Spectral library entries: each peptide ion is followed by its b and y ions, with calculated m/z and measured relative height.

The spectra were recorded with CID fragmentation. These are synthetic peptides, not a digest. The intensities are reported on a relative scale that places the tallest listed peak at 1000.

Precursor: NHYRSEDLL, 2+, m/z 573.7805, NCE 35
(245.186 35) <y2>
(252.109 176) <b2>
(286.140 1) <b4++>
(329.656 4) <b5++>
(360.213 6) <y3>
(394.178 25) <b6++>
(415.172 53) <b3>
(448.230 1) <y7++>
(451.691 854) <b7++>
(489.255 7) <y4>
(508.233 1000) <b8++>
(516.759 265) <y8++>
(576.288 1) <y5>
(658.306 9) <b5>
(732.389 92) <y6>
(787.348 44) <b6>
(895.452 353) <y7>
(902.375 105) <b7>
(1015.459 50) <b8>
(1032.511 2) <y8>

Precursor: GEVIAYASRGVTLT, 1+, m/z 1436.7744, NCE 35
(470.261 19) <b5>
(490.287 9) <y5>
(633.324 44) <b6>
(646.388 16) <y6>
(704.361 55) <b7>
(733.420 68) <y7>
(791.393 23) <b8>
(804.457 57) <y8>
(947.495 447) <b9>
(967.521 49) <y9>
(1004.516 59) <b10>
(1038.558 85) <y10>
(1103.584 117) <b11>
(1151.642 70) <y11>
(1204.632 229) <b12>
(1250.710 1000) <y12>
(1317.716 977) <b13>
(1379.753 47) <y13>

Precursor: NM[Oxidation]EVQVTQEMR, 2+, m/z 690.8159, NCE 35
(262.086 182) <b2>
(306.159 102) <y2>
(382.192 1) <y6++>
(391.128 227) <b3>
(435.202 217) <y3>
(446.221 242) <y7++>
(490.197 406) <b4>
(560.277 12) <y9++>
(563.261 265) <y4>
(618.255 161) <b5>
(633.794 148) <y10++>
(664.308 894) <y5>
(717.324 348) <b6>
(763.377 442) <y6>
(818.371 106) <b7>
(891.435 1000) <y7>
(946.430 117) <b8>
(990.504 354) <y8>
(1075.472 84) <b9>
(1119.546 372) <y9>
(1206.513 86) <b10>

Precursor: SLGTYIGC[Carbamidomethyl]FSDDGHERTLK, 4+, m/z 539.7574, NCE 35
(173.120 56) <y4+++>
(181.126 2) <y3++>
(201.123 55) <b2>
(216.134 3) <y5+++>
(258.145 7) <b3>
(259.176 5) <y4++>
(260.197 6) <y2>
(261.821 6) <y6+++>
(319.170 10) <y8+++>
(357.512 9) <y9+++>
(359.193 18) <b4>
(361.245 11) <y3>
(386.523 21) <y10+++>
(392.227 22) <y6++>
(420.738 23) <y7++>
(435.546 48) <y11+++>
(478.251 35) <y8++>
(488.889 77) <y12+++>
(507.897 91) <y13+++>
(517.346 87) <y4>
(522.256 246) <b5>
(535.765 1) <y9++>
(545.591 7) <y14+++>
(579.281 127) <y10++>
(599.262 19) <b16+++>
(599.946 107) <y15+++>
(633.628 43) <y16+++>
(635.340 71) <b6>
(652.815 1000) <y11++>
(670.639 38) <b18+++>
(690.330 20) <y18+++>
(692.361 34) <b7>
(732.830 106) <y12++>
(755.817 5) <b14++>
(761.341 264) <y13++>
(783.447 5) <y6>
(817.883 34) <y14++>
(820.338 8) <b15++>
(840.469 9) <y7>
(852.392 16) <b8>
(948.913 4) <b17++>
(949.939 9) <y16++>
(955.496 2) <y8>
(978.449 4) <y17++>
(999.460 3) <b9>
(1005.455 1) <b18++>
(1086.492 1) <b10>
(1157.555 1) <y10>
(1201.519 1) <b11>

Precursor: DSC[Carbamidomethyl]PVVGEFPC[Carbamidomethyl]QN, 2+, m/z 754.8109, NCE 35
(261.119 52) <y2>
(363.097 40) <b3>
(421.150 26) <y3>
(460.150 33) <b4>
(518.203 428) <y4>
(559.218 174) <b5>
(658.286 811) <b6>
(665.271 528) <y5>
(715.308 118) <b7>
(794.314 76) <y6>
(844.351 536) <b8>
(851.335 1000) <y7>
(950.404 304) <y8>
(991.419 457) <b9>
(1049.472 47) <y9>
(1088.472 36) <b10>
(1146.525 88) <y10>
(1248.502 472) <b11>
(1306.555 3) <y11>
(1376.561 55) <b12>

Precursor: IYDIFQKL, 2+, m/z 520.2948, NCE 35
(260.197 88) <y2>
(277.155 258) <b2>
(382.221 1) <y6++>
(388.255 55) <y3>
(392.182 217) <b3>
(454.747 99) <b7++>
(463.753 33) <y7++>
(505.266 124) <b4>
(535.324 273) <y4>
(648.408 139) <y5>
(652.334 58) <b5>
(763.435 1000) <y6>
(780.393 144) <b6>
(908.488 100) <b7>
(926.498 131) <y7>

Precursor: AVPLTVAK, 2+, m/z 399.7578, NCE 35
(147.113 3) <y1>
(171.113 231) <b2>
(209.637 1) <y4++>
(218.150 1) <y2>
(266.179 1) <y5++>
(314.705 1000) <y6++>
(317.218 3) <y3>
(364.239 2) <y7++>
(381.250 5) <b4>
(418.266 14) <y4>
(482.297 4) <b5>
(531.350 11) <y5>
(581.366 1) <b6>
(628.403 808) <y6>
(652.403 3) <b7>
(727.471 1) <y7>

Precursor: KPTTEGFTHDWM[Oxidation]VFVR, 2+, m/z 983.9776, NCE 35
(274.187 8) <y2>
(327.203 28) <b3>
(421.256 137) <y3>
(428.250 50) <b4>
(431.719 7) <b8++>
(500.248 67) <b9++>
(520.324 136) <y4>
(553.266 82) <y8++>
(557.293 228) <b5>
(603.790 159) <y9++>
(614.314 63) <b6>
(667.360 208) <y5>
(677.324 27) <y10++>
(724.319 185) <b12++>
(761.383 264) <b7>
(770.356 127) <y12++>
(773.853 67) <b13++>
(847.388 178) <b14++>
(853.439 1000) <y6>
(862.430 647) <b8>
(871.404 669) <y14++>
(896.922 127) <b15++>
(919.930 651) <y15++>
(968.466 201) <y7>
(999.489 195) <b9>
(1105.525 383) <y8>
(1114.516 897) <b10>
(1206.572 488) <y9>
(1300.596 87) <b11>
(1353.641 155) <y10>
(1410.662 500) <y11>
(1447.631 22) <b12>
(1539.705 50) <y12>
(1546.699 49) <b13>
(1640.753 137) <y13>
(1741.800 61) <y14>
(1792.836 100) <b15>
(1838.853 9) <y15>